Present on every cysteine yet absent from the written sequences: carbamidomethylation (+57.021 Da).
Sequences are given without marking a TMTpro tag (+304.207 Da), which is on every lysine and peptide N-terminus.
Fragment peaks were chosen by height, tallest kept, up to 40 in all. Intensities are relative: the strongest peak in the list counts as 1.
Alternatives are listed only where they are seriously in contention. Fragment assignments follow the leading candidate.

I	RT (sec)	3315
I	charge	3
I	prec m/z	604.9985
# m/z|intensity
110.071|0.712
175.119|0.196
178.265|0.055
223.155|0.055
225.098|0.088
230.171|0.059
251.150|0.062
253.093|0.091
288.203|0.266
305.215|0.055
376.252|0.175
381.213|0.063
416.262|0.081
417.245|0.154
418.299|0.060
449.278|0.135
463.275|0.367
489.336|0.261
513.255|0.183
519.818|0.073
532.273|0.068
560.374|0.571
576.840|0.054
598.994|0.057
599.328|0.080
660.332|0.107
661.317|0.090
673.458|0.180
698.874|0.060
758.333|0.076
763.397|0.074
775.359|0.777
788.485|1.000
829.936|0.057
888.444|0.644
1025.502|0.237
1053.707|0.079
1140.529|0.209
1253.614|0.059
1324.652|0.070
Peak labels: 110.071 = imm. H; 175.119 = y1; 223.155 = internal HL-CO; 225.098 = internal DH-CO; 251.150 = internal HL; 253.093 = internal DH; 288.203 = y2; 305.215 = intact tag; 376.252 = b1; 417.245 = y3; 463.275 = b6 2+; 489.336 = b2; 513.255 = y8 2+; 519.818 = b7 2+; 532.273 = y4; 560.374 = b3; 576.840 = b8 2+; 598.994 = p-H2O 3+; 599.328 = p-NH3 3+; 661.317 = y5; 673.458 = b4; 698.874 = b10 2+; 758.333 = y6-NH3; 763.397 = b11 2+; 775.359 = y6; 788.485 = b5; 888.444 = y7; 1025.502 = y8; 1140.529 = y9; 1253.614 = y10; 1324.652 = y11
Top hit: ALAIDHLNEDQ(+0.98)LR
How sure: 99%
Formula: C72[13C]7H130N20[15N]2O26
Mass error: +1.9 ppm
Intensity explained: 91%
Source protein: Troponin T, cardiac muscle (Tnnt2, P50752)
Species: Mus musculus
Observed mass: 1811.974 Da

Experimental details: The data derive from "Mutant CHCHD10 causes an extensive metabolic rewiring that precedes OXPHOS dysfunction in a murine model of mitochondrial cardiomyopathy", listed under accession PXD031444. The sample was prepared from Mus musculus. Experimental condition: material: heart. Cleavage enzyme: trypsin. Fragmentation was carried out by HCD, with Orbitrap Fusion Lumos as the instrument.